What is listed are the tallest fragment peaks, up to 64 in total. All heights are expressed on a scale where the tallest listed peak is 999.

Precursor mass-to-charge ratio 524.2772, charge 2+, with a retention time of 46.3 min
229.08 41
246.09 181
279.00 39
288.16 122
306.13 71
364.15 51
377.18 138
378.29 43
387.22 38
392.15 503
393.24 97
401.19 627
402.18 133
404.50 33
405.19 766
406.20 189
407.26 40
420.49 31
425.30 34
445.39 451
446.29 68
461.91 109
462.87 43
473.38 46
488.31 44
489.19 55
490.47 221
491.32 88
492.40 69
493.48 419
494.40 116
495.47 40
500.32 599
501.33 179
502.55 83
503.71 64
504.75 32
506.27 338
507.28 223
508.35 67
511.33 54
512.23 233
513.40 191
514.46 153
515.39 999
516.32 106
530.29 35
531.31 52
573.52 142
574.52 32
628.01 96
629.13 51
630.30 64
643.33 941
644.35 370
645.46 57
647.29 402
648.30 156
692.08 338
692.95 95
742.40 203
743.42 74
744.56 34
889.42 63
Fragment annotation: 401.19 (y3 +PER) | 530.29 (y4 +E) | 643.33 (y5 +I) | 742.40 (y6 +V) | 889.42 (y7 +F) | 445.39 (y7^2) | 306.13 (b3 +GTF) | 405.19 (b4 +V) | 647.29 (b6 +IE) | 512.23 (y4-H2O) | 288.16 (b3-H2O) | 387.22 (b4-H2O) | 500.32 (b5-H2O) | 377.18 (a4) | 515.39 (precursor-H2O^2) | 402.18 (y3 M+1) | 406.20 (b4 M+1) | 501.33 (b5-H2O M+1) | 644.35 (y5 M+1) | 648.30 (b6 M+1) | 743.42 (y6 M+1)
Rank 1: GTFVIEPER (secure, 99%)
Modified residues: none | Calculated mass: 1046.5397 Da | Mass error: +0.2 ppm | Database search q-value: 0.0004 | Protein match: D-alanyl-D-alanine carboxypeptidase (ykuD, A0AB74H6L7) | Residues: 104-112 | Precursor neutral mass: 1046.540 Da

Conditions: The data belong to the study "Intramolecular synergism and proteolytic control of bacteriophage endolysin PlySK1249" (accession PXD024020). Species in the dataset: Streptococcus agalactiae FSL S3-026 and Streptococcus dysgalactiae subsp. equisimilis SK1249. The study examines how the multidomain architecture of the Streptococcus dysgalactiae phage endolysin PlySK1249 (amidase, LysM binding and CHAP endopeptidase domains) contributes to lysis and how host cell wall proteases cleave it. LC-MS/MS was used for three purposes: peptidoglycan digests from the full enzyme and truncated constructs, gel bands of proteolysed endolysin, and size-exclusion fractions of a cell wall protein extract, to identify the proteases. Proteins were subjected to digestion with trypsin. Expect fragment mass errors of up to 0.5 m/z.